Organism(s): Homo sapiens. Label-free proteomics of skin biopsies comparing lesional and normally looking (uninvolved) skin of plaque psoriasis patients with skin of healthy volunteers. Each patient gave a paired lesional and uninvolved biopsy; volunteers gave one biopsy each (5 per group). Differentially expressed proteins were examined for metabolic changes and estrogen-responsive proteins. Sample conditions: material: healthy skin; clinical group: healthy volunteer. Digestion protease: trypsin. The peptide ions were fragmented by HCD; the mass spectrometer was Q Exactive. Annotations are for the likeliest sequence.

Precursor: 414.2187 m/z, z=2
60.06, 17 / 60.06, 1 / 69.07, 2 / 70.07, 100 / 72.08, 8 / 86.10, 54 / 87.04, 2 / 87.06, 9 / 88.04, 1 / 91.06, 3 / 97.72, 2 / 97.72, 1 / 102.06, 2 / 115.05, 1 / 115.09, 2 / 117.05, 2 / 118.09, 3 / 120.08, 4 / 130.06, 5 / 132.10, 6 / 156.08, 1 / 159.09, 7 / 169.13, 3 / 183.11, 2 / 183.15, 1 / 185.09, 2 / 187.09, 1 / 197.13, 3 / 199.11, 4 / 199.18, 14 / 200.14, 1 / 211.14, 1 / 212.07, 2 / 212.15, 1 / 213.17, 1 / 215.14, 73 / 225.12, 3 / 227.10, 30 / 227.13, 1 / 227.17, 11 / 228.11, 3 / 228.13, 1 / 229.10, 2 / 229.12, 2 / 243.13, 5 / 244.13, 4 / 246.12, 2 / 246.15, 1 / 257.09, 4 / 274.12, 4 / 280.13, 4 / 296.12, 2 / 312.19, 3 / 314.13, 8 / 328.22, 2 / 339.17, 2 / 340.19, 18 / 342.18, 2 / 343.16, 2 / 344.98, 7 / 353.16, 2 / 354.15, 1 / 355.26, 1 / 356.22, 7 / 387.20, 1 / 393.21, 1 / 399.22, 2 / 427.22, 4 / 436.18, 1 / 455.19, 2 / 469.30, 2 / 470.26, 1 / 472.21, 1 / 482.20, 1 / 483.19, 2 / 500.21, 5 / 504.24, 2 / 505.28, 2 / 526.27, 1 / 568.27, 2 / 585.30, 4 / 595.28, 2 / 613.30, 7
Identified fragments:
| m/z | ion |
|---|---|
| 70.07 | imm P |
| 215.14 | y2 |
| 86.10 | imm L/I |
| 227.10 | internal-PE |
| 340.19 | internal-PEL |
| 72.08 | imm V |
| 314.13 | internal-SPE |
| 159.09 | imm W |
| 613.30 | b5 |
| 243.13 | internal-EL |
| 500.21 | b4 |
| 274.12 | b2 |
| 427.22 | internal-SPEL |
| 199.11 | internal-PE-CO |
| 585.30 | a5 |
| 197.13 | y2-H2O |
| 225.12 | internal-EL-H2O |
| 118.09 | y1 |
| 595.28 | b5-H2O |
| 185.09 | internal-SP |
| 328.22 | y3 |
| 102.06 | imm E |
| 353.16 | b3-H2O |
| 296.12 | internal-SPE-H2O |
| 246.12 | a2 |
| 482.20 | b4-H2O |
| 211.14 | internal-LP |
| 183.15 | internal-LP-CO |
Proposed peptides:
1. WSPELPV (80%)
2. none of these (20%)
Precursor neutral mass: 826.423 Da